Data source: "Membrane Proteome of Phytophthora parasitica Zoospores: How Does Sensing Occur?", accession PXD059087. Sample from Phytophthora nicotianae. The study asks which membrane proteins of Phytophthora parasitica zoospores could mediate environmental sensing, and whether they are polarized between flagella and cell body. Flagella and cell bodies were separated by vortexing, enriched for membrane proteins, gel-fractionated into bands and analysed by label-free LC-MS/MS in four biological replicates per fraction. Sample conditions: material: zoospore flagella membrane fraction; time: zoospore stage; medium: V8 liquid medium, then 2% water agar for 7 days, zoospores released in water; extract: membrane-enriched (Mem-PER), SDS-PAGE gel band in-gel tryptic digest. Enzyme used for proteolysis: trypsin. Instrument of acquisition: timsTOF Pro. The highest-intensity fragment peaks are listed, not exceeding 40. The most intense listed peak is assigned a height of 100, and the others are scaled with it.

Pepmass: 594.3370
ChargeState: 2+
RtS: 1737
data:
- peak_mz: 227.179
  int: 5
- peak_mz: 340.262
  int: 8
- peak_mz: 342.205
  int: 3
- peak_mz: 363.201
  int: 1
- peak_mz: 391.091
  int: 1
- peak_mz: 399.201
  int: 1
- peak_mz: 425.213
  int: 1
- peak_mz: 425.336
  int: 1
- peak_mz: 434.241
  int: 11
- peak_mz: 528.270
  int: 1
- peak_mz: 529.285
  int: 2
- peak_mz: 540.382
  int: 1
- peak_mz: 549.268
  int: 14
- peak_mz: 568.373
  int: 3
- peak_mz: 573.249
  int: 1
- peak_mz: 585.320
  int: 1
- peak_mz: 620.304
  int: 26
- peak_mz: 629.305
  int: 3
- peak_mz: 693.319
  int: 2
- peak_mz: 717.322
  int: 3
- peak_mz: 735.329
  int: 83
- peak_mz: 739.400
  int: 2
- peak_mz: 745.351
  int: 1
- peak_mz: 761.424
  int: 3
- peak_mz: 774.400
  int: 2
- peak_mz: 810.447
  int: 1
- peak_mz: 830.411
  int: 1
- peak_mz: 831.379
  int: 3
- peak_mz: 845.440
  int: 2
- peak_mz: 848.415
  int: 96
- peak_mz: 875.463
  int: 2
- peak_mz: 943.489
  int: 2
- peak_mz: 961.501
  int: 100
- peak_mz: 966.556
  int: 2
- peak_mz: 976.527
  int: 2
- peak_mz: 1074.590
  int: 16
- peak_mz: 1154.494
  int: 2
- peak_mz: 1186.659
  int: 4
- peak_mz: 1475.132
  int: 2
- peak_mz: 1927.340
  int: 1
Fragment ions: 363.201 [y3], 434.241 [y4], 549.268 [y5], 620.304 [y6], 735.329 [y7], 848.415 [y8], 961.501 [y9], 1074.590 [y10], 227.179 [b2], 340.262 [b3], 568.373 [b5], 717.322 [y7-H2O], 830.411 [y8-H2O], 831.379 [y8-NH3], 943.489 [y9-H2O], 529.285 [y10-NH3²⁺], 540.382 [a5], 342.205 [LLD internal]
Matches:
1) ILLLDADASTR - secure, 99%
Modified residues: none
Mass error: +3.1 ppm
Share of listed intensity explained: 91%
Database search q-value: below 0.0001
Source protein: DM10 domain-containing protein (L914_03343, W2JK64)
Position in protein: 356-366
Precursor neutral mass: 1186.659 Da
Order not fixed by the main ion series: S9-R11